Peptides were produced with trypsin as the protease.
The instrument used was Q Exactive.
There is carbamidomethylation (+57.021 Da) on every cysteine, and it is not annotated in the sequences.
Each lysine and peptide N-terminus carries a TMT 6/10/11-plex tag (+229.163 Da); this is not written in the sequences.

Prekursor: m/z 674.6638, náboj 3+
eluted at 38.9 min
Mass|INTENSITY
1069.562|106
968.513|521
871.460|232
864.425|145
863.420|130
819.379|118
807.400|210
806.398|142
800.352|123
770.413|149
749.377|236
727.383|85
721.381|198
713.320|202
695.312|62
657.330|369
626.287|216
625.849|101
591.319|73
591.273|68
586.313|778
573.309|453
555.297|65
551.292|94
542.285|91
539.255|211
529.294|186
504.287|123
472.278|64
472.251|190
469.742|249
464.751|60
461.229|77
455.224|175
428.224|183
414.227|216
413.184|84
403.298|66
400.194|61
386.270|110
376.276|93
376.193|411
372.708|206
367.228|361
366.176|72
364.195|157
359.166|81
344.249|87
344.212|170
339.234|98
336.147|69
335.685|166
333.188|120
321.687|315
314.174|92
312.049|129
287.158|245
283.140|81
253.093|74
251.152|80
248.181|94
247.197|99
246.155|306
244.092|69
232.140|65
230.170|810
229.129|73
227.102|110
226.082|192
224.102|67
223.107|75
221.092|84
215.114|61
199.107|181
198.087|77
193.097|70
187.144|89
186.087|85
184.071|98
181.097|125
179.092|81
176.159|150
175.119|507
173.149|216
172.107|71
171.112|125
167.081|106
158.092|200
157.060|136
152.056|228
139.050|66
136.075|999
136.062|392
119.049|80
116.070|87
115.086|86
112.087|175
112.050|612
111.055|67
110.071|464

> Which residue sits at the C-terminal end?
Arginine, written R.

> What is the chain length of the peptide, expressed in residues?
Peptide length = 16 residues.

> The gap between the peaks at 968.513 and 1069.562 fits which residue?
Measured gap 101.049 versus residue mass 101.048: a match to threonine (T).

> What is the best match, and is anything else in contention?
HHS(ph)PGQTPTLGQPEAR (99%)

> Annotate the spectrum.
ion	m/z
imm H	110.071
imm R-NH3	112.087
y1-NH3	158.092
y1	175.119
y2-NH3	229.129
whole tag	230.170
y2	246.155
internal-PGQ	283.140
b3-H3PO4²⁺	287.158
b4-H3PO4²⁺	335.685
b3²⁺	336.147
a1	339.234
b5-H3PO4²⁺	364.195
b1	367.228
b5²⁺	413.184
b6-H3PO4²⁺	428.224
y4-NH3	455.224
y4	472.251
b2	504.287
b3-H3PO4	573.309
y6	657.330
b5-H3PO4	727.383
y7	770.413
y15-H2O²⁺	819.379
y8	871.460
y9	968.513
y10	1069.562